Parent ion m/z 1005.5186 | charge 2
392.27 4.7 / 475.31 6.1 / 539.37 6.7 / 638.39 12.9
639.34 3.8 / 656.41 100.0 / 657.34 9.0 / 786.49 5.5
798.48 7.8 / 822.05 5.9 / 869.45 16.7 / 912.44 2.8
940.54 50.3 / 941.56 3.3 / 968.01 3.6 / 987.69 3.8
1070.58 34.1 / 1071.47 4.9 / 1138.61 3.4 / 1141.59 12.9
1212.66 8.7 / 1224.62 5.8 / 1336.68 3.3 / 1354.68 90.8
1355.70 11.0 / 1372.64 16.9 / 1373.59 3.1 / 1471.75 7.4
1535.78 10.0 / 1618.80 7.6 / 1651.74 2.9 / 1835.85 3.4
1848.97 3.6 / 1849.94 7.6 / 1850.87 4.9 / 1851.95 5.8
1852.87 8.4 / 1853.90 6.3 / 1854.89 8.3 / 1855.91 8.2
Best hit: (tmtpro)-SFVC(cam)AAPTTDPAELAR
Chance of being right: 99%
Other contenders: -
Modifications: a TMTpro tag on the N-terminus and carbamidomethylation on C4
Formula: C81[13C]7H141N21[15N]2O28S
Error: +0.7 ppm
Explained intensity: 79%
Bonds covered: 10 of 15
Protein match: Thymidylate kinase (KY5_5111, A0A291QEJ7)
Protein's organism: Streptomyces formicae
Neutral mass: 2009.023 Da
Order not fixed by the main ion series: P7-T8, T9-D10, P11-E13, L14-A15
Assigned peaks: [(656.41, "y6"), (1070.58, "y10"), (1141.59, "y11"), (1212.66, "y12"), (1372.64, "y13"), (1471.75, "y14"), (1618.80, "y15"), (392.27, "b1"), (539.37, "b2"), (638.39, "b3"), (798.48, "b4"), (869.45, "b5"), (940.54, "b6"), (1138.61, "b8"), (1354.68, "b10"), (1651.74, "b13"), (1835.85, "b15"), (1336.68, "b10-18"), (912.44, "a6"), (657.34, "y6 iso1"), (941.56, "b6 iso1"), (1071.47, "y10 iso1"), (1373.59, "y13 iso1")]

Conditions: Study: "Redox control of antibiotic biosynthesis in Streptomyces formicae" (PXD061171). The origin of the sample is Streptomyces formicae. Peptides were generated by digestion with trypsin. Tandem mass spectra were obtained on Orbitrap Eclipse by means of CID fragmentation. Fragment masses are of low resolution, good to about 0.5 m/z.